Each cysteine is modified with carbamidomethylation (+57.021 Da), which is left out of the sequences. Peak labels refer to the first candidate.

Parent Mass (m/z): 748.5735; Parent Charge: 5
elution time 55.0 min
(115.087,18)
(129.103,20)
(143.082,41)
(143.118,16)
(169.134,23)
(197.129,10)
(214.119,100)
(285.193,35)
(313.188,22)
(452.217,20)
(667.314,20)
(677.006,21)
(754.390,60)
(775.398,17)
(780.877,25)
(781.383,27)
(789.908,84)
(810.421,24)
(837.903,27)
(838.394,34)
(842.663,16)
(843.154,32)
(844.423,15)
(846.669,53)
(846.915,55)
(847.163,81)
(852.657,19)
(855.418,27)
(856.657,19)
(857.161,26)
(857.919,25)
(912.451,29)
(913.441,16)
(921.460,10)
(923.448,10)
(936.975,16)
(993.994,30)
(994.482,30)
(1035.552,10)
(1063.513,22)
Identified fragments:
y1-H2O: 129.103
y4: 452.217
y13 2+: 754.390
y7-NH3: 775.398
y14-NH3 2+: 781.383
y14 2+: 789.908
b8-H2O: 810.421
y15-NH3 2+: 846.915
y15 2+: 855.418
y16 2+: 912.451
y8: 921.460
Matches: {"[+43.0058]-AAAVPVEFQEHHLSEVQNMASEEKLEQVLSSMK": "possible, 40%", "AAAVPVEFQEHHLSEVQNMASEEK[+43.0058]LEQVLSSMK": "unlikely, 20%"}
Precursor neutral mass: 3737.831 Da

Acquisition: Species sampled: Homo sapiens. Proteins were proteolysed with trypsin. Peptides were fragmented with HCD.